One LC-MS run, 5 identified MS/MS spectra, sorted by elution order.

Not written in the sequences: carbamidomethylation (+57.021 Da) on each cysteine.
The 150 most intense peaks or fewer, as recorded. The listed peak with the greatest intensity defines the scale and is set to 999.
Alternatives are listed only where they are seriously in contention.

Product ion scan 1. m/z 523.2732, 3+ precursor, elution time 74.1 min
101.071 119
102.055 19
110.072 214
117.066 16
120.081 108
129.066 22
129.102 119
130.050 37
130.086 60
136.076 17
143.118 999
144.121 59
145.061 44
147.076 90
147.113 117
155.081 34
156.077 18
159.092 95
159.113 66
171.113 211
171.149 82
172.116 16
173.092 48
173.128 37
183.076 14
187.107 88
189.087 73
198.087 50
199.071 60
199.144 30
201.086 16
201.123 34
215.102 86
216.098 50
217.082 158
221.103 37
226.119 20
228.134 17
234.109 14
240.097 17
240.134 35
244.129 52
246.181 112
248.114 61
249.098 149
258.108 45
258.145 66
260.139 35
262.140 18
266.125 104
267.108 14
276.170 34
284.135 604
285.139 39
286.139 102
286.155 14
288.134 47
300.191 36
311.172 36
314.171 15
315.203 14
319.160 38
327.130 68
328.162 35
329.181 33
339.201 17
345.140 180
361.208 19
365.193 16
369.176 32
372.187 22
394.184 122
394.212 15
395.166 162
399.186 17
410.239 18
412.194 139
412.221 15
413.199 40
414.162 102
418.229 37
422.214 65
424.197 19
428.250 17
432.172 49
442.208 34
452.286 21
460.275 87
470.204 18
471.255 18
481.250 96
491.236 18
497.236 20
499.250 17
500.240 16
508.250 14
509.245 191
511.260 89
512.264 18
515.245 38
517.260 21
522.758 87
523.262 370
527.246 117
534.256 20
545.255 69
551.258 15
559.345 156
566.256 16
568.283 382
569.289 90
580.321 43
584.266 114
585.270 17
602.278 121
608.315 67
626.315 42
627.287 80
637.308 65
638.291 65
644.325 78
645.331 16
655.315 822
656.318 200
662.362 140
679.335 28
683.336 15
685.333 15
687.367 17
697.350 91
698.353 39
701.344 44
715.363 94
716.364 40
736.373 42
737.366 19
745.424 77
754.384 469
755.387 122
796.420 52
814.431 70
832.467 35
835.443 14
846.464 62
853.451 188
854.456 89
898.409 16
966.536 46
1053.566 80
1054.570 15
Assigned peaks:
147.076 → y(1)
284.135 → y(2)
412.194 → y(3)
511.260 → y(4)
568.283 → y(5)
655.315 → y(6)
328.162 → y(6)²⁺
754.384 → y(7)
853.451 → y(8)
966.536 → y(9)
1053.566 → y(10)
171.113 → b(2)
258.145 → b(3)
515.245 → b(5)
602.278 → b(6)
715.363 → b(7)
814.431 → b(8)
129.066 → y(1)-H2O
130.050 → y(1)-NH3
266.125 → y(2)-H2O
267.108 → y(2)-NH3
394.184 → y(3)-H2O
395.166 → y(3)-NH3
198.087 → y(3)-NH3²⁺
551.258 → y(5)-NH3
637.308 → y(6)-H2O
638.291 → y(6)-NH3
319.160 → y(6)-H2O²⁺
736.373 → y(7)-H2O
835.443 → y(8)-H2O
418.229 → y(8)-H2O²⁺
240.134 → b(3)-H2O
369.176 → b(4)-H2O
497.236 → b(5)-H2O
584.266 → b(6)-H2O
697.350 → b(7)-H2O
796.420 → b(8)-H2O
143.118 → a(2)
687.367 → a(7)
117.066 → internal-SG-CO
145.061 → internal-SG
159.113 → internal-VS-CO
171.149 → internal-VV-CO
173.128 → internal-IS-CO
187.107 → internal-VS
189.087 → internal-SE-CO
199.071 → internal-SE-H2O
199.144 → internal-VV
201.123 → internal-IS
216.098 → internal-QS
217.082 → internal-SE
226.119 → internal-VSG-H2O
228.134 → internal-VQ
240.097 → internal-EQ-H2O
244.129 → internal-VSG
258.108 → internal-EQ
300.191 → internal-SLV
311.172 → internal-QSL-H2O
327.130 → internal-SEQ-H2O
329.181 → internal-QSL
345.140 → internal-SEQ
365.193 → internal-VQH
372.187 → internal-SGVQ
422.214 → internal-GVQH
428.250 → internal-QSLV
432.172 → internal-SEQS
101.071 → immonium Q
102.055 → immonium E
110.072 → immonium H
144.121 → a(2) iso1
172.116 → b(2) iso1
285.139 → y(2) iso1
413.199 → y(3) iso1
512.264 → y(4) iso1
569.289 → y(5) iso1
585.270 → b(6)-H2O iso1
656.318 → y(6) iso1
698.353 → b(7)-H2O iso1
716.364 → b(7) iso1
755.387 → y(7) iso1
854.456 → y(8) iso1
1054.570 → y(10) iso1
Assignment: GISEQSLVVSGVQHQ (0.99)
Chemical formula: C66H110N20O24
Precursor error: -1.5 ppm
Share of listed intensity explained: 69%
Stretches of unproven order: G1-I2, E4-Q5

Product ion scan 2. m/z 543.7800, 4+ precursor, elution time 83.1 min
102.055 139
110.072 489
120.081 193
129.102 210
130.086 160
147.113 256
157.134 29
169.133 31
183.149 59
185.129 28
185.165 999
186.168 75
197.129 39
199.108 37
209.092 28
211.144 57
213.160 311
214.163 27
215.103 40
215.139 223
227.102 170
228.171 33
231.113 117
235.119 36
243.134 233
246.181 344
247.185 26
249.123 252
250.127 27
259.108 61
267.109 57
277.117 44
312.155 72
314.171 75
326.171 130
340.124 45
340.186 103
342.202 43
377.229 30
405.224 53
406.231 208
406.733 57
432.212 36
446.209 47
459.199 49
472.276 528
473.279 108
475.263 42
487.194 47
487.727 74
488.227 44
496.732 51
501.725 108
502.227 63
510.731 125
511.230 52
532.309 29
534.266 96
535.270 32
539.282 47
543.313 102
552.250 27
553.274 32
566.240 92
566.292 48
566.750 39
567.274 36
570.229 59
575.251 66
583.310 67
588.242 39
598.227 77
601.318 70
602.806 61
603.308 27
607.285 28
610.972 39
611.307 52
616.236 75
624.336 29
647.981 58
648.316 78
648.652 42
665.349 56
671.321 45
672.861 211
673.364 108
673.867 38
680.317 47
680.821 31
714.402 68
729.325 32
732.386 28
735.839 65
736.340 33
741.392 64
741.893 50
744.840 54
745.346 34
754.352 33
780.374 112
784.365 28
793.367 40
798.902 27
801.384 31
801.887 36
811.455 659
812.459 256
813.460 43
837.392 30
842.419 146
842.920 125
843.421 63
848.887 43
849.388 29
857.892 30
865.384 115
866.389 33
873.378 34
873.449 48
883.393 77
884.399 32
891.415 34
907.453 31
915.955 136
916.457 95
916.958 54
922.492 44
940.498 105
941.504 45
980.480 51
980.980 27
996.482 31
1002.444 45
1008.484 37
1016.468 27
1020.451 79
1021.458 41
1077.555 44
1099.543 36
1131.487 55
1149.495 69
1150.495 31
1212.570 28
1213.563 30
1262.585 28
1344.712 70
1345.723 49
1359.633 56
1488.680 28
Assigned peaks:
147.113 → y(1)
246.181 → y(2)
472.276 → y(4)
601.318 → y(5)
714.402 → y(6)
811.455 → y(7)
406.231 → y(7)²⁺
940.498 → y(8)
1077.555 → y(9)
539.282 → y(9)²⁺
624.336 → y(11)²⁺
1344.712 → y(12)
672.861 → y(12)²⁺
741.392 → y(13)²⁺
798.902 → y(14)²⁺
842.419 → y(15)²⁺
915.955 → y(16)²⁺
610.972 → y(16)³⁺
980.480 → y(17)²⁺
213.160 → b(2)
342.202 → b(3)
129.102 → y(1)-H2O
130.086 → y(1)-NH3
228.171 → y(2)-H2O
583.310 → y(5)-H2O
922.492 → y(8)-H2O
732.386 → y(13)-H2O²⁺
185.165 → a(2)
183.149 → internal-PL-CO
199.108 → internal-EP-CO
209.092 → internal-EP-H2O
211.144 → internal-PL
215.139 → internal-LE-CO
227.102 → internal-EP
235.119 → internal-HP
243.134 → internal-LE
249.123 → internal-EF-CO
259.108 → internal-EF-H2O
267.109 → internal-HE
277.117 → internal-EF
326.171 → internal-PEV
340.124 → internal-SDH
340.186 → internal-EPL
405.224 → internal-HPGI
487.194 → internal-FSDH
534.266 → internal-PGIHE
665.349 → internal-PLEPEV
102.055 → immonium E
110.072 → immonium H
120.081 → immonium F
186.168 → a(2) iso1
214.163 → b(2) iso1
247.185 → y(2) iso1
250.127 → internal-EF-CO iso1
406.733 → y(7)²⁺ iso1
473.279 → y(4) iso1
535.270 → internal-PGIHE iso1
611.307 → y(16)³⁺ iso1
673.364 → y(12)²⁺ iso1
673.867 → y(12)²⁺ iso2
741.893 → y(13)²⁺ iso1
812.459 → y(7) iso1
813.460 → y(7) iso2
842.920 → y(15)²⁺ iso1
843.421 → y(15)²⁺ iso2
916.457 → y(16)²⁺ iso1
916.958 → y(16)²⁺ iso2
941.504 → y(8) iso1
980.980 → y(17)²⁺ iso1
1345.723 → y(12) iso1
Assignment: VLEFSDHPGIHEPLEPEVK (0.99)
Chemical formula: C99H150N24O31
Precursor error: +0.5 ppm
Share of listed intensity explained: 69%
Stretches of unproven order: V1-L2, G9-I10, P16-E17

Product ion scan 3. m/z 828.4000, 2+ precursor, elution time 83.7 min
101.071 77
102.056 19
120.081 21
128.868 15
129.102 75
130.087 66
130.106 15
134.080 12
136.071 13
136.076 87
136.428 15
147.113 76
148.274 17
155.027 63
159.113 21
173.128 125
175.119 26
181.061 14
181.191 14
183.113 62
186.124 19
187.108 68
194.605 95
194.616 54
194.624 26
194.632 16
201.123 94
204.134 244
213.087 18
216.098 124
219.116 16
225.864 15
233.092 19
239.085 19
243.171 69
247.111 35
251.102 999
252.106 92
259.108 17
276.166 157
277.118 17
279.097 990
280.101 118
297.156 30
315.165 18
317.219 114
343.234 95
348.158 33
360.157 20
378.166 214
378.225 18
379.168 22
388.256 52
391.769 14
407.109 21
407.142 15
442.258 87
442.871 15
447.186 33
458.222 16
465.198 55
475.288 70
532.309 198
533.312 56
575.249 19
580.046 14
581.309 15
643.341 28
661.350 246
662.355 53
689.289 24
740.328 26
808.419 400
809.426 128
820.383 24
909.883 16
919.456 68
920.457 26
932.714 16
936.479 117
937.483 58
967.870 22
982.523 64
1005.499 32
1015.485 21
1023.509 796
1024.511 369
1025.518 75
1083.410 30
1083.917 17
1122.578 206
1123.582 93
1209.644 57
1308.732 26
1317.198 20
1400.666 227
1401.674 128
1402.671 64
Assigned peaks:
147.113 → y(1)
204.134 → y(2)
317.219 → y(3)
388.256 → y(4)
475.288 → y(5)
532.309 → y(6)
661.350 → y(7)
808.419 → y(8)
936.479 → y(9)
1023.509 → y(10)
1122.578 → y(11)
1400.666 → y(13)
129.102 → y(1)-H2O
130.087 → y(1)-NH3
186.124 → y(2)-H2O
187.108 → y(2)-NH3
643.341 → y(7)-H2O
919.456 → y(9)-NH3
1005.499 → y(10)-H2O
216.098 → internal-SQ
251.102 → internal-DY-CO
259.108 → internal-FE-H2O
277.118 → internal-FE
279.097 → internal-DY
297.156 → internal-VSQ-H2O
315.165 → internal-VSQ
378.166 → internal-DYV
465.198 → internal-DYVS
101.071 → immonium Q
102.056 → immonium E
120.081 → immonium F
136.076 → immonium Y
130.106 → y(1)-H2O iso1
252.106 → internal-DY-CO iso1
280.101 → internal-DY iso1
379.168 → internal-DYV iso1
533.312 → y(6) iso1
662.355 → y(7) iso1
809.426 → y(8) iso1
920.457 → y(9)-NH3 iso1
937.483 → y(9) iso1
1024.511 → y(10) iso1
1025.518 → y(10) iso2
1123.582 → y(11) iso1
1401.674 → y(13) iso1
1402.671 → y(13) iso2
Assignment: [+42.0106]-GRDYVSQFEGSALGK (0.99)
Chemical formula: C72H110N20O25
Precursor error: -5.8 ppm
Share of listed intensity explained: 80%
Stretches of unproven order: G1-R2, D3-Y4

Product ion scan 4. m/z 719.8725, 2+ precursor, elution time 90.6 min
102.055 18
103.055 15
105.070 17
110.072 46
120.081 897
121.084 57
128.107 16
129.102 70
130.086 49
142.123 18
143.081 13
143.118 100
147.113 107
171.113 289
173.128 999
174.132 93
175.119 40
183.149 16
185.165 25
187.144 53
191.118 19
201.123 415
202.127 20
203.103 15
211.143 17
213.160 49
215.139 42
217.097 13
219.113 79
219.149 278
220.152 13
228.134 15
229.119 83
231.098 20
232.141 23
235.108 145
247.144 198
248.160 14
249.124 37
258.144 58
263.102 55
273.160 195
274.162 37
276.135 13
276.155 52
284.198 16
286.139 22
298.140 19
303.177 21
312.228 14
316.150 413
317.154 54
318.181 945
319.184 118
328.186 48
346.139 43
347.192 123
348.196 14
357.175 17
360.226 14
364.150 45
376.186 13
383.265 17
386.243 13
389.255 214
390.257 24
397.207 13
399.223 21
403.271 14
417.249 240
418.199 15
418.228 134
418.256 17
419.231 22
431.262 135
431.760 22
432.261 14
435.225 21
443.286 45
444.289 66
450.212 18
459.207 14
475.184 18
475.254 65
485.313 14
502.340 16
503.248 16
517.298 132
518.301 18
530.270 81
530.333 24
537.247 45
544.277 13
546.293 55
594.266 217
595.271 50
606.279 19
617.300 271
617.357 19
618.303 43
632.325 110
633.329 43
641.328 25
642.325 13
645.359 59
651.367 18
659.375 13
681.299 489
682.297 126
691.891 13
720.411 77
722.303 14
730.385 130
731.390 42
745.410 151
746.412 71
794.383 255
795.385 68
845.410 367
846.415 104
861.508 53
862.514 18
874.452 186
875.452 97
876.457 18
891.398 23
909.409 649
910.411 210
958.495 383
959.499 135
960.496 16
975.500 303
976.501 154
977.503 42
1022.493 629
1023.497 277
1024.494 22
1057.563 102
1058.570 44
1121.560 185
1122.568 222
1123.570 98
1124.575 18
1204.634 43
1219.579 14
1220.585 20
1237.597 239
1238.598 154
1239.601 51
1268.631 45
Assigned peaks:
175.119 → y(1)
232.141 → y(2)
303.177 → y(3)
450.212 → y(4)
537.247 → y(5)
594.266 → y(6)
681.299 → y(7)
794.383 → y(8)
909.409 → y(9)
1022.493 → y(10)
1121.560 → y(11)
1268.631 → y(12)
171.113 → b(2)
318.181 → b(3)
417.249 → b(4)
530.333 → b(5)
645.359 → b(6)
530.270 → y(6)-CH4SO
617.300 → y(7)-CH4SO
730.385 → y(8)-CH4SO
845.410 → y(9)-CH4SO
891.398 → y(9)-H2O
958.495 → y(10)-CH4SO
1057.563 → y(11)-CH4SO
1204.634 → y(12)-CH4SO
143.118 → a(2)
389.255 → a(4)
502.340 → a(5)
173.128 → internal-IS-CO
185.165 → internal-VI-CO
191.118 → internal-AF-CO
201.123 → internal-IS
213.160 → internal-VI
219.113 → internal-AF
219.149 → internal-FV-CO
229.119 → internal-ID
247.144 → internal-FV
258.144 → internal-ISG
298.140 → internal-DIS-H2O
316.150 → internal-DIS
328.186 → internal-VID
360.226 → internal-FVI
431.262 → internal-AFVI
475.254 → internal-FVID
120.081 → immonium F
121.084 → immonium F iso1
174.132 → internal-IS-CO iso1
202.127 → internal-IS iso1
220.152 → internal-FV-CO iso1
317.154 → internal-DIS iso1
319.184 → b(3) iso1
390.257 → a(4) iso1
418.256 → b(4) iso1
595.271 → y(6) iso1
618.303 → y(7)-CH4SO iso1
682.297 → y(7) iso1
731.390 → y(8)-CH4SO iso1
795.385 → y(8) iso1
846.415 → y(9)-CH4SO iso1
910.411 → y(9) iso1
959.499 → y(10)-CH4SO iso1
960.496 → y(10)-CH4SO iso2
1023.497 → y(10) iso1
1024.494 → y(10) iso2
1058.570 → y(11)-CH4SO iso1
1122.568 → y(11) iso1
1123.570 → y(11) iso2
1124.575 → y(11) iso3
Assignment: VAFVIDISGSM[+15.9949]AGR (0.99)
Chemical formula: C62H103N17O20S
Precursor error: +1.3 ppm
Share of listed intensity explained: 74%
Stretches of unproven order: V1-A2

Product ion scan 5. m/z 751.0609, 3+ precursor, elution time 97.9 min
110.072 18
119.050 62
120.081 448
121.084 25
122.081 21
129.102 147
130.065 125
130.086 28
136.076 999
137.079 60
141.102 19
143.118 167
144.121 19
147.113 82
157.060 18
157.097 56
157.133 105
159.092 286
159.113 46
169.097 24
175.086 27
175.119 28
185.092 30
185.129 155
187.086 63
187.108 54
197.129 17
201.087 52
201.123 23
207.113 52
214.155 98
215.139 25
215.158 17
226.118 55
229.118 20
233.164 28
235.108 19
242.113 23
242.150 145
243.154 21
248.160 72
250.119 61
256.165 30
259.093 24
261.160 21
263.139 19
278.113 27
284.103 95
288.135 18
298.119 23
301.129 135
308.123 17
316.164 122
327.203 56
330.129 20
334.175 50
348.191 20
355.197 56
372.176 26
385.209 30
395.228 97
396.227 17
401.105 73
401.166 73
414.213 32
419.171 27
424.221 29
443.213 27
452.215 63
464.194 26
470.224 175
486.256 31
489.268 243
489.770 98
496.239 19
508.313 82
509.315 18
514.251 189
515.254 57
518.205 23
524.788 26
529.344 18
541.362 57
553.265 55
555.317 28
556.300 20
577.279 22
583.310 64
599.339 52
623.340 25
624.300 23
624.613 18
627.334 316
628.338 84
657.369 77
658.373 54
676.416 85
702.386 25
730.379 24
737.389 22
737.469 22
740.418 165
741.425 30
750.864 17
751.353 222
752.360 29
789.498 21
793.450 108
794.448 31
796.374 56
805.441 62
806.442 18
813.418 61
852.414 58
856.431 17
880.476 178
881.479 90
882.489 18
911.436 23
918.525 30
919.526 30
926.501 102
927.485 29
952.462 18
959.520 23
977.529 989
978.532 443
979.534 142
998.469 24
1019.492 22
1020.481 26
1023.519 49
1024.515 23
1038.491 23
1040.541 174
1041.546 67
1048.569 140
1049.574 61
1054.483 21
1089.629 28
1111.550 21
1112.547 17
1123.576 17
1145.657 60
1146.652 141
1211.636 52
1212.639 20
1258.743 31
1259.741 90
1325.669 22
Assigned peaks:
147.113 → y(1)
248.160 → y(2)
395.228 → y(3)
508.313 → y(4)
623.340 → y(5)
793.450 → y(7)
880.476 → y(8)
977.529 → y(9)
489.268 → y(9)²⁺
1048.569 → y(10)
524.788 → y(10)²⁺
1211.636 → y(11)
1325.669 → y(12)
185.129 → b(2)
256.165 → b(3)
385.209 → b(4)
514.251 → b(5)
627.334 → b(6)
740.418 → b(7)
926.501 → b(8)
1040.541 → b(9)
129.102 → y(1)-H2O
130.086 → y(1)-NH3
959.520 → y(9)-H2O
496.239 → b(5)-H2O
1023.519 → b(9)-NH3
157.133 → a(2)
486.256 → a(5)
599.339 → a(6)
141.102 → internal-AP-CO
157.097 → internal-PS-CO
169.097 → internal-AP
185.092 → internal-PS
201.087 → internal-AE
201.123 → internal-ID-CO
207.113 → internal-YA-CO
229.118 → internal-ID
233.164 → internal-IF-CO
235.108 → internal-YA
242.113 → internal-PSG
250.119 → internal-NY-CO
259.093 → internal-EE
261.160 → internal-IF
278.113 → internal-NY
301.129 → internal-WN
330.129 → internal-AEE
355.197 → internal-PSGI
372.176 → internal-EEI
401.166 → internal-AAEE
414.213 → internal-IWN
443.213 → internal-AEEI
464.194 → internal-WNY
470.224 → internal-PSGID
577.279 → internal-IWNY
583.310 → internal-PSGIDI
120.081 → immonium F
136.076 → immonium Y
159.092 → immonium W
121.084 → immonium F iso1
137.079 → immonium Y iso1
489.770 → y(9)²⁺ iso1
509.315 → y(4) iso1
515.254 → b(5) iso1
628.338 → b(6) iso1
741.425 → b(7) iso1
794.448 → y(7) iso1
881.479 → y(8) iso1
882.489 → y(8) iso2
978.532 → y(9) iso1
979.534 → y(9) iso2
1024.515 → b(9)-NH3 iso1
1041.546 → b(9) iso1
1049.574 → y(10) iso1
1212.639 → y(11) iso1
Assignment: IAAEEIIWNYAPSGIDIFTK (0.99)
Chemical formula: C106H159N23O31
Precursor error: +1.6 ppm
Share of listed intensity explained: 70%
Stretches of unproven order: I1-A2, G14-I15

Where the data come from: The sample comes from Homo sapiens. Sample details: extract: depleted plasma, basic reversed-phase peptide fraction; fraction: 6. Peptide fragmentation: HCD.